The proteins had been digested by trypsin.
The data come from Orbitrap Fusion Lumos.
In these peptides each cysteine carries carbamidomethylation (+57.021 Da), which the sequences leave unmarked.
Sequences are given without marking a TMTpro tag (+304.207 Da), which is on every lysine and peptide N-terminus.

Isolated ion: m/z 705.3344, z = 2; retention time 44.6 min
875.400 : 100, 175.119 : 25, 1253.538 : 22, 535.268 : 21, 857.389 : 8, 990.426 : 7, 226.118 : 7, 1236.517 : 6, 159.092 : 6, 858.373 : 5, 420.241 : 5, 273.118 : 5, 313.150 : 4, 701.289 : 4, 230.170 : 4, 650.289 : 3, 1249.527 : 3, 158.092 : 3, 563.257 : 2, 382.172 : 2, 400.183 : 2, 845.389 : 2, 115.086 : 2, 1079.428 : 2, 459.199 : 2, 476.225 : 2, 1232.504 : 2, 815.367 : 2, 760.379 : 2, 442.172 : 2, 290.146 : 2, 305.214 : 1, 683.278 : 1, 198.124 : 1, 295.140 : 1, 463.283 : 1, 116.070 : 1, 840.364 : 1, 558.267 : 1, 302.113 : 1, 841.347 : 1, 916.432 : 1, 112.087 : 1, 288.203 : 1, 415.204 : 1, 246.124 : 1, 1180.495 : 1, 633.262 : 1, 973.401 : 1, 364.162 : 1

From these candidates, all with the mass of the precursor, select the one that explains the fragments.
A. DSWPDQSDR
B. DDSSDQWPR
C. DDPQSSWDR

DDPQSSWDR, listed as C. The counts of b and y ions that match are 4 for A, 5 for B and 10 for C.

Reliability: 99%
Fragment annotation:
  175.119 y1
  290.146 y2
  476.225 y3
  563.257 y4
  650.289 y5
  875.400 y7
  990.426 y8
  420.241 b1
  535.268 b2
  760.379 b4
  158.092 y1-NH3
  273.118 y2-NH3
  459.199 y3-NH3
  633.262 y5-NH3
  857.389 y7-H2O
  858.373 y7-NH3
  973.401 y8-NH3
  916.432 b6-H2O
  198.124 internal PQ-CO
  226.118 internal PQ
  295.140 internal PQS-H2O
  302.113 internal WD
  313.150 internal PQS
  400.183 internal PQSS
  701.289 internal PQSSWD
  112.087 immonium R-NH3
  159.092 immonium W
  305.214 whole tag